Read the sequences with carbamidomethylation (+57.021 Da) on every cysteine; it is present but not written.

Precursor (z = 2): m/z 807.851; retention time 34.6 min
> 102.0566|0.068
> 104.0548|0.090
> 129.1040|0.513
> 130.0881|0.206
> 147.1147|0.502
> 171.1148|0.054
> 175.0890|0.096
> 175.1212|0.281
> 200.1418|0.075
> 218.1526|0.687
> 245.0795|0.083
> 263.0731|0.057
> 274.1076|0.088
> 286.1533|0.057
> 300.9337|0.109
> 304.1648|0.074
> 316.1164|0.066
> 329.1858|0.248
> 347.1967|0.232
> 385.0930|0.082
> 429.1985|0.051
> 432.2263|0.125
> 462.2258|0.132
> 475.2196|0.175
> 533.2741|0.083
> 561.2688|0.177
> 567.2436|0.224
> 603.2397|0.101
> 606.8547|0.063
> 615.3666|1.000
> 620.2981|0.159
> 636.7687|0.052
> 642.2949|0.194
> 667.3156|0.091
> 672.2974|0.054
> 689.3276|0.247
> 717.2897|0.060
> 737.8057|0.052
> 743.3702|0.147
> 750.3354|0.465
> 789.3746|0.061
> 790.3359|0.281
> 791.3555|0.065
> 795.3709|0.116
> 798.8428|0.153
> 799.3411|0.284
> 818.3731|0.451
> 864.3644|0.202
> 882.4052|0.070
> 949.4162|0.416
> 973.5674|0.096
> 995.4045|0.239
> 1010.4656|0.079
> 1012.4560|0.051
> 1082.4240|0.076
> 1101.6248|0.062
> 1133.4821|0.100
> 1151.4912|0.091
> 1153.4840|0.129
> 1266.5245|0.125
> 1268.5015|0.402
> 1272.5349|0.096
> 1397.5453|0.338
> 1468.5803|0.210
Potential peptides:
1) DTDRDNFMSADEAK 0.99
Calculated mass: 1613.6628 Da
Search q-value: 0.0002
Protein: ATP-dependent Clp protease proteolytic subunit (clpP, A0AAW9JQK9)
Residues: 168-181
Species: Carnobacterium maltaromaticum
Neutral mass: 1613.687 Da
Residues whose order the peaks leave open: T2-D3, R4-D5
Peak labels: y1+ 147.1147, y2+ 218.1526, y3+ 347.1967, y4+ 462.2258, y6+ 620.2981, y9+ 1012.4560, y11++ 642.2949, y13++ 750.3354, b5+ 603.2397, b6+ 717.2897, b7+ 864.3644, b8+ 995.4045, b9+ 1082.4240, b10+ 1153.4840, b11+ 1268.5015, b12+ 1397.5453, b13+ 1468.5803, y1-H2O+ 129.1040, y1-NH3+ 130.0881, y2-H2O+ 200.1418, y3-H2O+ 329.1858, p-H2O++ 798.8428, p-NH3++ 799.3411, DE internal 245.0795, SAD internal 274.1076, ADE internal 316.1164, imm. E 102.0566, imm. M 104.0548

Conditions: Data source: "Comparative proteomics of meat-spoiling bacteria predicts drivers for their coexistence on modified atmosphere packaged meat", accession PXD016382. Sample details: material: bacterial cells; medium: meat simulation medium; time: exponential growth phase. The peptides result from digestion with trypsin. The peptide ions were fragmented by HCD; the mass spectrometer was Q Exactive HF-X.